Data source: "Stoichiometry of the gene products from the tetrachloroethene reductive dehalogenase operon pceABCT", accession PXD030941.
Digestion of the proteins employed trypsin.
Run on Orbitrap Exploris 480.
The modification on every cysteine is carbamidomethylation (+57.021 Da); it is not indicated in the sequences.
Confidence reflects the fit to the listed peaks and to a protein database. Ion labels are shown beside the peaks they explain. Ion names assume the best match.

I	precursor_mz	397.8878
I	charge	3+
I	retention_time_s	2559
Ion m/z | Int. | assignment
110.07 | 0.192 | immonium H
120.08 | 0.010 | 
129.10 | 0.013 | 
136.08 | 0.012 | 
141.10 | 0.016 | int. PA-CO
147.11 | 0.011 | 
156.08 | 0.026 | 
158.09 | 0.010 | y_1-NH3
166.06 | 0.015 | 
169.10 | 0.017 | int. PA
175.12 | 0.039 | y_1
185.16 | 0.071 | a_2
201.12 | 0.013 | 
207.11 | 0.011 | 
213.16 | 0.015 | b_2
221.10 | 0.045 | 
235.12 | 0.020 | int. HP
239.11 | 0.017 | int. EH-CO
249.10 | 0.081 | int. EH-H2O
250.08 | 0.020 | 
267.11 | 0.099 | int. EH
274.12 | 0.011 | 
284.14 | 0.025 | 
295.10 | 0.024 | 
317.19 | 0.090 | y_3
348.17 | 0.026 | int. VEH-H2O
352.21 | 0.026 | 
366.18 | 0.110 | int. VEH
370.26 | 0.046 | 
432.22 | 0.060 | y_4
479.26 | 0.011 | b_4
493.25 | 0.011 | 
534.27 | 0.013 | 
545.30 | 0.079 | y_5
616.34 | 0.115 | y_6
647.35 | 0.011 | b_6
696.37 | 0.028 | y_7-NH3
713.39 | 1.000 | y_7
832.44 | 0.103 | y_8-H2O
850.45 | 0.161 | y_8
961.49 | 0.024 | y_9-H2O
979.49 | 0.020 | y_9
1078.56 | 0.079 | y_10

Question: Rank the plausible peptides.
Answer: IVEHPALDAAR
Assignment confidence: 0.99
Next best: none

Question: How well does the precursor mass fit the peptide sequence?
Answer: The m/z calculates to 397.8875, so the error is +0.7 ppm.

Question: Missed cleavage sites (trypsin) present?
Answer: None.

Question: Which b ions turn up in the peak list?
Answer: b2, b4 and b6.